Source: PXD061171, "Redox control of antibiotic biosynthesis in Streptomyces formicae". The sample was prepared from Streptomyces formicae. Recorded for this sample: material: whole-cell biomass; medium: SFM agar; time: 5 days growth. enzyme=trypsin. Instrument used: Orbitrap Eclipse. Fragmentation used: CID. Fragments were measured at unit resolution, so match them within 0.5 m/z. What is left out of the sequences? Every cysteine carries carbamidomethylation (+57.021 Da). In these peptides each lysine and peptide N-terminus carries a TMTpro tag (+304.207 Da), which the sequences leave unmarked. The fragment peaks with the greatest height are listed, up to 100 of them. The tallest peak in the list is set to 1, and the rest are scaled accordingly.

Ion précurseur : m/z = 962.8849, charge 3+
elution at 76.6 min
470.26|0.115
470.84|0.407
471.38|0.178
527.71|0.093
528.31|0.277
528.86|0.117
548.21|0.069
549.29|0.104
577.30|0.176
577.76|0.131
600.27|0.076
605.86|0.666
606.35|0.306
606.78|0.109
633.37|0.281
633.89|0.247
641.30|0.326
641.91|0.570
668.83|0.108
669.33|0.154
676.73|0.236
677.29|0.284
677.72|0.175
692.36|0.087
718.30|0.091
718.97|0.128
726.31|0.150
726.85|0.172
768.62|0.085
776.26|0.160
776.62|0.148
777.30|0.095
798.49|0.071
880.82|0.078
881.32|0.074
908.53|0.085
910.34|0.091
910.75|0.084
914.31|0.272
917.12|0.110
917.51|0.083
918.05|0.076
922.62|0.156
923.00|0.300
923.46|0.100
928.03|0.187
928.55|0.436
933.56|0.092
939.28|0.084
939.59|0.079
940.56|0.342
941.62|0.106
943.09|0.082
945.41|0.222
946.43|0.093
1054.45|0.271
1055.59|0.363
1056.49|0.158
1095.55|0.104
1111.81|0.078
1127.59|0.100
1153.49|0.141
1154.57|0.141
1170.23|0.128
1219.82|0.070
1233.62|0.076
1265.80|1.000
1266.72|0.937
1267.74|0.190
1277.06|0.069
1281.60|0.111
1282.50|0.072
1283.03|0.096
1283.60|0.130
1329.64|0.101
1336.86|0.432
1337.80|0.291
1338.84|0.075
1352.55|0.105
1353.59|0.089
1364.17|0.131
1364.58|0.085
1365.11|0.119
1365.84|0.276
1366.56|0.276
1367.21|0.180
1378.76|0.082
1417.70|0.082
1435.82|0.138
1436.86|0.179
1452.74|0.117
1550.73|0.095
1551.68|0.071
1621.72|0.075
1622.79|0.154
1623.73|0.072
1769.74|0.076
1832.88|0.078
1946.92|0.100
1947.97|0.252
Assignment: EDINYDVGAAVVAPLN[Deamidated]GKK
Estimated confidence: very high
Mods: deamidation on N16
Chemical formula: C111[13C]21H215N25[15N]6O39
Calculated monoisotopic mass: 2885.6320 Da
Matched intensity: 46%
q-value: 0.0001
Protein: Peptidase (KY5_7578c, A0A291QM55)
Protein's organism: Streptomyces formicae
Peak identities: 470.84 = y3^2+, 528.31 = y4^2+, 549.29 = b2, 605.86 = b8^2+, 633.37 = y6^2+, 641.30 = b9^2+, 677.29 = b10^2+, 726.85 = b11^2+, 776.26 = b4 or b12^2+, 917.12 = y13^2+, 922.62 = y3-H2O, 939.28 = b5, 940.56 = y3, 941.62 = y3 13C, 1054.45 = b6, 1055.59 = y4, 1056.49 = y4 13C, 1153.49 = b7, 1265.80 = y6, 1266.72 = y6 13C, 1281.60 = b9, 1282.50 = b9 13C, 1336.86 = y7, 1337.80 = y7 13C, 1352.55 = b10, 1353.59 = b10 13C, 1435.82 = y8, 1550.73 = b12, 1551.68 = b12 13C, 1621.72 = b13, 1946.92 = b16, 1947.97 = y14